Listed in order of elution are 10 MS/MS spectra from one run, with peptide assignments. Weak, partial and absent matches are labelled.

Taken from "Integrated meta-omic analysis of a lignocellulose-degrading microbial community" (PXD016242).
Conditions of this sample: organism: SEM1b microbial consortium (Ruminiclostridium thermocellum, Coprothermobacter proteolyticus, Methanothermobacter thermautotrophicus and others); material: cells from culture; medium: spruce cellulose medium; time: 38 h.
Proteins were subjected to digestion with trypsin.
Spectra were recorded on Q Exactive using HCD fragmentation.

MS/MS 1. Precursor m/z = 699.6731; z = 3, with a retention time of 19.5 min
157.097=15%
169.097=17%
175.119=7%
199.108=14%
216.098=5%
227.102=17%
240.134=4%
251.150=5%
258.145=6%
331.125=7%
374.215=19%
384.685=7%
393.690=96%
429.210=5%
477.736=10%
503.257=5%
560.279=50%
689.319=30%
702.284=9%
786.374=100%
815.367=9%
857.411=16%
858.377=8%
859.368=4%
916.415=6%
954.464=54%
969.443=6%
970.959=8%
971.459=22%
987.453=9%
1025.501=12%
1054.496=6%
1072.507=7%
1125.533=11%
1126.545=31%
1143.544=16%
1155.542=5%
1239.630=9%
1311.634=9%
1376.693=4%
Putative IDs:
* GVTNDAYHITAPAPEGEGAAR, 99%
Elemental formula: C89H137N27O32 | Explained intensity: 93% | Organism: Acetivibrio thermocellus
Ion assignments:
175.119  y1
374.215  y4
503.257  y5
560.279  y6
689.319  y7
786.374  y8
393.690  y8²⁺
857.411  y9
429.210  y9²⁺
954.464  y10
477.736  y10²⁺
1025.501  y11
1126.545  y12
1239.630  y13
1376.693  y14
970.959  y19²⁺
157.097  b2
258.145  b3
858.377  b8
971.459  b9
1072.507  b10
1143.544  b11
1311.634  b13
384.685  y8-H2O²⁺
240.134  b3-H2O
1054.496  b10-H2O
1125.533  b11-H2O
169.097  internal AP
199.108  internal PE-CO
216.098  internal TN
227.102  internal PE
251.150  internal HI
331.125  internal TND

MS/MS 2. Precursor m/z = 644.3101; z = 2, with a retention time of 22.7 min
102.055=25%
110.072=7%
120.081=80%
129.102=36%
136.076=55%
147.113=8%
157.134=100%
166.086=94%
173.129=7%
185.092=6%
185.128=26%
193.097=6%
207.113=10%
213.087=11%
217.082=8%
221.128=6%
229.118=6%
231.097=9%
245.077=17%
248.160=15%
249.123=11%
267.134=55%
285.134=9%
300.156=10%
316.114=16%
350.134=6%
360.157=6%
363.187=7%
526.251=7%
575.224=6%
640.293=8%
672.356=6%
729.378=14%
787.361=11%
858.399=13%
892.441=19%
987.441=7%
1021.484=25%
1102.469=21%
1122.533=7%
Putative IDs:
* KLATEEGYETF, 99%
Elemental formula: C58H86N12O21 | Explained intensity: 70% | Organism: Acetivibrio thermocellus
Ion assignments:
166.086  y1
267.134  y2
672.356  b6
729.378  b7
892.441  b8
1021.484  b9
1122.533  b10
249.123  y2-H2O
157.134  internal LA-CO
185.128  internal LA
213.087  internal TE-H2O
231.097  internal TE
316.114  internal EEG
350.134  internal EGY
102.055  E immonium
120.081  F immonium
136.076  Y immonium

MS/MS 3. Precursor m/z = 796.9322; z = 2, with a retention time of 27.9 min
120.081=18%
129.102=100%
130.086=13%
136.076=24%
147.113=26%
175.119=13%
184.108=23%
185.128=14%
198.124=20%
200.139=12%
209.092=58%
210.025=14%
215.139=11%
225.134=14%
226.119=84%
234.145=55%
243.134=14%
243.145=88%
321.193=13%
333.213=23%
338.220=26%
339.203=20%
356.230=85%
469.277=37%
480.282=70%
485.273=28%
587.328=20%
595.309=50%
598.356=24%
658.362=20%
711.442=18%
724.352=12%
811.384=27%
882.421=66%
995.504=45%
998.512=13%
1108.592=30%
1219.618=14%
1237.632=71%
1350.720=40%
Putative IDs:
* NKIELIASEN(+0.98)FVSK, 99%
Elemental formula: C71H117N17O24 | Explained intensity: 80% | Organism: Acetivibrio thermocellus
Ion assignments:
147.113  y1
234.145  y2
333.213  y3
480.282  y4
595.309  y5
724.352  y6
811.384  y7
882.421  y8
995.504  y9
1108.592  y10
1237.632  y11
1350.720  y12
243.145  b2
356.230  b3
485.273  b4
598.356  b5
711.442  b6
129.102  y1-H2O
130.086  y1-NH3
1219.618  y11-H2O
225.134  b2-H2O
226.119  b2-NH3
338.220  b3-H2O
339.203  b3-NH3
185.128  internal IA
215.139  internal IE-CO
243.134  internal IE
120.081  F immonium

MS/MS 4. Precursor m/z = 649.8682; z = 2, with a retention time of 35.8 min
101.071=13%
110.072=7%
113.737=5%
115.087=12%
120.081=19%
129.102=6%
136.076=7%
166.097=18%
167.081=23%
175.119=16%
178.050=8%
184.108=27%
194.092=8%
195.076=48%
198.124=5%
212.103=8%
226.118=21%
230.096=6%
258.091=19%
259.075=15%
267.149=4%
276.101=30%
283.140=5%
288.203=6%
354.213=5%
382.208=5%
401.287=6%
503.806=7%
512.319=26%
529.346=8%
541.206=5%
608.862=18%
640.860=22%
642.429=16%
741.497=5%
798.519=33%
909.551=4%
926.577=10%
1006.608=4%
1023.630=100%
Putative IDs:
* QM(+15.99)PQGVLQLLR, 99%
Elemental formula: C56H99N17O16S | Explained intensity: 64% | Organism: Thermoclostridium stercorarium
Ion assignments:
175.119  y1
288.203  y2
401.287  y3
529.346  y4
642.429  y5
741.497  y6
798.519  y7
926.577  y8
1023.630  y9
512.319  y9²⁺
276.101  b2
909.551  y8-NH3
1006.608  y9-NH3
503.806  y9-NH3²⁺
212.103  b2-CH4SO
258.091  b2-H2O
259.075  b2-NH3
541.206  b5-NH3
101.071  a1
640.860  parent-H2O²⁺
198.124  internal PQ-CO
226.118  internal PQ
283.140  internal PQG
382.208  internal PQGV

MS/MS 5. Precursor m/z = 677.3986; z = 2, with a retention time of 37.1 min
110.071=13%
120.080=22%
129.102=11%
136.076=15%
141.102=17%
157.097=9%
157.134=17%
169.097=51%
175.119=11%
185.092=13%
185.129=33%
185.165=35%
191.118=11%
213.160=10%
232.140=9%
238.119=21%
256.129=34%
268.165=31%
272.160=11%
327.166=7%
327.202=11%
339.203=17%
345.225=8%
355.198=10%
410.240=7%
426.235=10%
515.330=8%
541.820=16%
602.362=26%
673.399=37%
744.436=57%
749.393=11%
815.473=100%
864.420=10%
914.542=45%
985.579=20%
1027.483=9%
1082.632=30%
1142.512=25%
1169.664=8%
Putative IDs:
* LASPAVAAASAVLGR, 99%
Elemental formula: C59H104N18O18 | Explained intensity: 83% | Organism: Acetivibrio thermocellus
Ion assignments:
175.119  y1
232.140  y2
345.225  y3
515.330  y5
602.362  y6
673.399  y7
744.436  y8
815.473  y9
914.542  y10
985.579  y11
1082.632  y12
541.820  y12²⁺
1169.664  y13
185.129  b2
272.160  b3
157.134  a2
141.102  internal PA-CO
157.097  internal SP-CO
169.097  internal PA
185.092  internal SP
185.165  internal VL-CO
213.160  internal VL
238.119  internal ASP-H2O
256.129  internal ASP
268.165  internal PAV
327.166  internal ASPA
339.203  internal PAVA
355.198  internal SPAV
410.240  internal PAVAA

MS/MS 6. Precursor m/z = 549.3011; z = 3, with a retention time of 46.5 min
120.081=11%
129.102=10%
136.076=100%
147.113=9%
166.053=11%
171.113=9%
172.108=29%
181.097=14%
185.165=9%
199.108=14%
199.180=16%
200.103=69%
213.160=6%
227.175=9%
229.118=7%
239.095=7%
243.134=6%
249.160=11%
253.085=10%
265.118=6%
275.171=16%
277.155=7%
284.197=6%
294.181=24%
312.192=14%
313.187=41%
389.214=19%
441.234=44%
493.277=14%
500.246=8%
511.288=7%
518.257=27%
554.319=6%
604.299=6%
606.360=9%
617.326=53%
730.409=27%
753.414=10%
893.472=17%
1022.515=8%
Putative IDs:
* (+57.02)-AALPTIEYLVENGAK, 75%
Ion assignments:
147.113  y1
275.171  y3
389.214  y4
518.257  y5
617.326  y6
730.409  y7
893.472  y8
1022.515  y9
200.103  b2
313.187  b3
511.288  b5
753.414  b7
129.102  y1-H2O
500.246  y5-H2O
493.277  b5-H2O
606.360  b6-H2O
172.108  a2
171.113  internal PT-CO
181.097  internal PT-H2O
185.165  internal LV-CO
199.108  internal PT
213.160  internal LV
229.118  internal VE
243.134  internal IE
249.160  internal YL-CO
277.155  internal YL
294.181  internal LPT-H2O
312.192  internal LPT
441.234  internal PTIE
604.299  internal PTIEY
136.076  Y immonium

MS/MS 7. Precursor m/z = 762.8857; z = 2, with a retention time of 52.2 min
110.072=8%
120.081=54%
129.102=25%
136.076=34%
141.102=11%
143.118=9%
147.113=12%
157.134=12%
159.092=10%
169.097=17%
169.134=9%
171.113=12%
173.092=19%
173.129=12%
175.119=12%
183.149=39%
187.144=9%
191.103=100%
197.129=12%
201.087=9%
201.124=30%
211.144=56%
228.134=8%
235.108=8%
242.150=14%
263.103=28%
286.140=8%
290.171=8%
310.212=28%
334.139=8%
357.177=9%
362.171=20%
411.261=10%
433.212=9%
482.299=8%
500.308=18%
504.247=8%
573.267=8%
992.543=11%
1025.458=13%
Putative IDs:
* FDVAAEYSAAPLVTA, 99%
Elemental formula: C70H105N15O23 | Explained intensity: 80% | Organism: Methanothermobacter thermautotrophicus
Ion assignments:
191.103  y2
290.171  y3
500.308  y5
263.103  b2
362.171  b3
433.212  b4
504.247  b5
1025.458  b10
173.092  y2-H2O
482.299  y5-H2O
235.108  a2
141.102  internal AP-CO
143.118  internal VA-CO
169.097  internal AP
171.113  internal VA
173.129  internal VT-CO
183.149  internal PL-CO
201.087  internal AE
201.124  internal VT
211.144  internal PL
242.150  internal VAA
286.140  internal DVA
310.212  internal PLV
357.177  internal DVAA
411.261  internal PLVT
120.081  F immonium
136.076  Y immonium

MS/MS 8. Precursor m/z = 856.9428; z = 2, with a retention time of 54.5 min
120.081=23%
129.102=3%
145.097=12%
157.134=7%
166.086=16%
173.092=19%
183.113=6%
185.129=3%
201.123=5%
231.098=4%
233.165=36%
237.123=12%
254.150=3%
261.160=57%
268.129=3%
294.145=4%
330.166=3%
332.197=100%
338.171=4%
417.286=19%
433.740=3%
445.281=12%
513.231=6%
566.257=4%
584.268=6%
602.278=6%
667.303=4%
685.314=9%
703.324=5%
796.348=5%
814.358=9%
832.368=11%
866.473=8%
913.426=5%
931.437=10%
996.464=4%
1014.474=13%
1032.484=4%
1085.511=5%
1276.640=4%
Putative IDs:
* FIAIPSTSGTATEVTAF, 90%
Elemental formula: C78H121N17O26 | Explained intensity: 73% | Organism: Tepidimicrobium xylanilyticum
Ion assignments:
166.086  y1
237.123  y2
338.171  y3
261.160  b2
332.197  b3
445.281  b4
1276.640  b13
233.165  a2
417.286  a4
145.097  internal TA-CO
157.134  internal IA-CO
173.092  internal TA
183.113  internal VT-H2O
185.129  internal IA
201.123  internal VT
231.098  internal TE
330.166  internal TEV
120.081  F immonium

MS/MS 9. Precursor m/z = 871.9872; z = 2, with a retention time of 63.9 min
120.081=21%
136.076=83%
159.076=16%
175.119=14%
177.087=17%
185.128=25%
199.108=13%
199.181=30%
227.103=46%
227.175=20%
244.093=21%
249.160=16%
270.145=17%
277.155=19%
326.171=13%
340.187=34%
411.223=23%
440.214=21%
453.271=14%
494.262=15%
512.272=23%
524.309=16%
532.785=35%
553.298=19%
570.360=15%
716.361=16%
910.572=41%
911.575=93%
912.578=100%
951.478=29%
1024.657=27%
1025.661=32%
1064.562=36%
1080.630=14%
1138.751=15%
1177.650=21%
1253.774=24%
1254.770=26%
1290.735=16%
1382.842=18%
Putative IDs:
* ILPEIATPVENLYLAS, 80%
Ion assignments:
177.087  y2
227.175  b2
453.271  b4
1177.650  b11
1290.735  b12
159.076  y2-H2O
199.181  a2
136.076  Y immonium

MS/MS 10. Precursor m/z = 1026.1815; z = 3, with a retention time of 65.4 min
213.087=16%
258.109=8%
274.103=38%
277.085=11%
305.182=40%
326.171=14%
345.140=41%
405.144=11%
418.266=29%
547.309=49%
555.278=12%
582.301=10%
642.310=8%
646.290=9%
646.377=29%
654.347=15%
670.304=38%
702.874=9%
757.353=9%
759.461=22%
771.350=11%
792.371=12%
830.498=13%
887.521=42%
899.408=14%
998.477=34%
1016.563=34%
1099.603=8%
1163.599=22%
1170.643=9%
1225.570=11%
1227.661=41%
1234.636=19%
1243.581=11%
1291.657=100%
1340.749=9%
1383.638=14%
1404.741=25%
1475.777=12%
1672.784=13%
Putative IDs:
* SGEAPDITQVGSTWTAAIGAM(+15.99)EGALVELTGK, 99%
Elemental formula: C132H214N34O48S | Explained intensity: 95% | Organism: Acetivibrio thermocellus
Ion assignments:
305.182  y3
418.266  y4
547.309  y5
646.377  y6
759.461  y7
830.498  y8
887.521  y9
1016.563  y10
1163.599  y11
582.301  y11²⁺
1234.636  y12
1291.657  y13
1404.741  y14
702.874  y14²⁺
1475.777  y15
274.103  b3
345.140  b4
670.304  b7
771.350  b8
899.408  b9
998.477  b10
1243.581  b13
1672.784  b17
1099.603  y11-CH4SO
1170.643  y12-CH4SO
1227.661  y13-CH4SO
1340.749  y14-CH4SO
1225.570  b13-H2O
642.310  a7
213.087  internal PD
258.109  internal GEA
277.085  internal M(+15.99)E
326.171  internal PDI
405.144  internal GAM(+15.99)E
555.278  internal PDITQ
654.347  internal PDITQV